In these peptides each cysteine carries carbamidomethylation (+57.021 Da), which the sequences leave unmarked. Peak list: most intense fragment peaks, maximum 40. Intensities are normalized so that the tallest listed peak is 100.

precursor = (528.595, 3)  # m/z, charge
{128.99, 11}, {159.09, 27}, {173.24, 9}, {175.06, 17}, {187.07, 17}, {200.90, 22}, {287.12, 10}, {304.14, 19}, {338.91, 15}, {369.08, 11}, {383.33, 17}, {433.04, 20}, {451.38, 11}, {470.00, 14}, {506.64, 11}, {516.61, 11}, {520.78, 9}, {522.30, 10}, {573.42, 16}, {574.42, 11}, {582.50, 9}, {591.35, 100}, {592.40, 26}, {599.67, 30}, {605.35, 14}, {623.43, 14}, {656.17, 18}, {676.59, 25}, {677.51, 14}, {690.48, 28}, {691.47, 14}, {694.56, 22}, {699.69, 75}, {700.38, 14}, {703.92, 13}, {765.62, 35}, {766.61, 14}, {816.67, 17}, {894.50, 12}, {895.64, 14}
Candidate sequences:
1. AHLEATAAEVGTEER [99%]
Formula: C65H106N20O26; Monoisotopic mass: 1582.7587 Da; Matched intensity: 48%; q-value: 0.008; Measured neutral mass: 1582.763 Da; Order taken from the database: A1-E4, G11-E13
Peak labels:
mz,ion
175.06,y1+
304.14,y2+
591.35,y5+
690.48,y6+
451.38,b4+
522.30,b5+
623.43,b6+
694.56,b7+
765.62,b8+
383.33,b8++
894.50,b9+
573.42,y5-H2O+
605.35,b6-H2O+
338.91,b7-H2O++
592.40,y5+ 13C
691.47,y6+ 13C
766.61,b8+ 13C

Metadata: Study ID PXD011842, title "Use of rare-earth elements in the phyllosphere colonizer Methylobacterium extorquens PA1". Sample source (organism): Methylorubrum extorquens PA1. The sample: strain: PA1; material: bacterial cells. Proteolytic enzyme: trypsin. Fragmentation: HCD; instrument: Orbitrap Fusion. Expect fragment mass errors of up to 0.5 m/z.